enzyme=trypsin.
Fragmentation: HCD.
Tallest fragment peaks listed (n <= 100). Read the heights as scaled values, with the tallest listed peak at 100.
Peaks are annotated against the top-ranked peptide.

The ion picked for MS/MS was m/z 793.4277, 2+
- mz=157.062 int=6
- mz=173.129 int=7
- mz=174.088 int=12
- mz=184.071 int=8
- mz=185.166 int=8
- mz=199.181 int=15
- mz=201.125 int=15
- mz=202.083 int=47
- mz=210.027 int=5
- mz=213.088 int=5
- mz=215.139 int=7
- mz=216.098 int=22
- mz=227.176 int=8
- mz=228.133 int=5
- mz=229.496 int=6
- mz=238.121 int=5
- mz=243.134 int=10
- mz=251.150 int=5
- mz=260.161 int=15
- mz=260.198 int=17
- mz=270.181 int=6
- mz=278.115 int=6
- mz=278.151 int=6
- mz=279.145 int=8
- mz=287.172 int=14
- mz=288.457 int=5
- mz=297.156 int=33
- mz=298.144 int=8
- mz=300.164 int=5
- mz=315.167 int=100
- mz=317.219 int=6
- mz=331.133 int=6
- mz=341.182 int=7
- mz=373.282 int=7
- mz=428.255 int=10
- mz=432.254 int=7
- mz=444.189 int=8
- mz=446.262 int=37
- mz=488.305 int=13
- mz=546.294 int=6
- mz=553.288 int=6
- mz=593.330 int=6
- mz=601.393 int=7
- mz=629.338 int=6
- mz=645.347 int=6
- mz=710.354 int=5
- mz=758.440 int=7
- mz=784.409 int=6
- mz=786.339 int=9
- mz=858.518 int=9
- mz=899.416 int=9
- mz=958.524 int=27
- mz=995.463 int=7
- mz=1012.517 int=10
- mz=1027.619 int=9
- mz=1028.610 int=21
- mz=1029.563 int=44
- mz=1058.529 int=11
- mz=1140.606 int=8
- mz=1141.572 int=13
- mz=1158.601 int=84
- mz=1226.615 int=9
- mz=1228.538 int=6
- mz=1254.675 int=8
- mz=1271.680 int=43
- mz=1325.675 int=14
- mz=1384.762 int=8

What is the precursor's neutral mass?
1584.841 Da, from (m/z − 1.00728) × 2.

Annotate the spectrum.
y2+ at 260.198, y3+ at 373.282, y4+ at 488.305, y5+ at 601.393, y8+ at 958.524, y9+ at 1029.563, y10+ at 1158.601, y11+ at 1271.680, y12+ at 1384.762, b2+ at 202.083, b3+ at 315.167, b4+ at 428.255, y10-NH3+ at 1141.572, y11-NH3+ at 1254.675, b2-H2O+ at 184.071, b3-H2O+ at 297.156, b3-NH3+ at 298.144, a2+ at 174.088, a3+ at 287.172, internal SL-CO at 173.129, internal LI-CO at 199.181, internal SL at 201.125, internal IE-CO at 215.139, internal LI at 227.176, internal IE at 243.134

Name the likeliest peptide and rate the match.
NSLIEANNELDIIK (confidence 99%)

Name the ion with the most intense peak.
m/z: 315.167 | Ion: b3+ | Description: the first 3 residues (NSL), charge 1+